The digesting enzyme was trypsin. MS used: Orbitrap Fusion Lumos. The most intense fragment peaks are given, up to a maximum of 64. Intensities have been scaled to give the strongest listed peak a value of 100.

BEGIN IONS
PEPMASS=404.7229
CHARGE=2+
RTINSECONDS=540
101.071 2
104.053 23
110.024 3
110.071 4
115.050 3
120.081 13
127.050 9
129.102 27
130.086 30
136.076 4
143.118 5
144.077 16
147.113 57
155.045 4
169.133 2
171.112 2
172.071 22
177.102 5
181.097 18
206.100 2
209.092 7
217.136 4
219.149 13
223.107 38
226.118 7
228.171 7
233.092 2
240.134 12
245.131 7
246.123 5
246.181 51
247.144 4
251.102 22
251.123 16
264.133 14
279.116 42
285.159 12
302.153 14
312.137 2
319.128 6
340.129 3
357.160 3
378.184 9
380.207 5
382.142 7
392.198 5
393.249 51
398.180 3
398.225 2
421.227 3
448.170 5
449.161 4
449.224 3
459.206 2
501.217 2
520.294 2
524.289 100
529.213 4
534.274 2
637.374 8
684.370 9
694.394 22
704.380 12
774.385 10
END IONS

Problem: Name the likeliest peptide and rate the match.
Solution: NGLMFVK
Chance of being right: 99%

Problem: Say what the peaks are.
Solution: {"Imm-M": 104.053, "Imm-F": 120.081, "y1-H2O": 129.102, "y1-NH3": 130.086, "internal GL-CO": 143.118, "a2": 144.077, "y1": 147.113, "b2-NH3": 155.045, "internal GL": 171.112, "b2": 172.071, "internal LM-CO": 217.136, "internal FV-CO": 219.149, "y2-H2O": 228.171, "internal LM": 245.131, "y2": 246.181, "internal FV": 247.144, "internal MF-CO": 251.123, "internal MF": 279.116, "b3": 285.159, "internal GLM": 302.153, "internal MFV": 378.184, "internal LMF": 392.198, "y3": 393.249, "b4-H2O": 398.180, "internal GLMF": 449.224, "y4": 524.289, "y5": 637.374, "y6": 694.394}

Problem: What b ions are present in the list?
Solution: b2 and b3.

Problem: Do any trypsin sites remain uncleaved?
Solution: No, none.

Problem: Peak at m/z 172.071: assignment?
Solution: What appears at m/z 172.071 is b2, namely the first 2 residues (NG), charge 1+.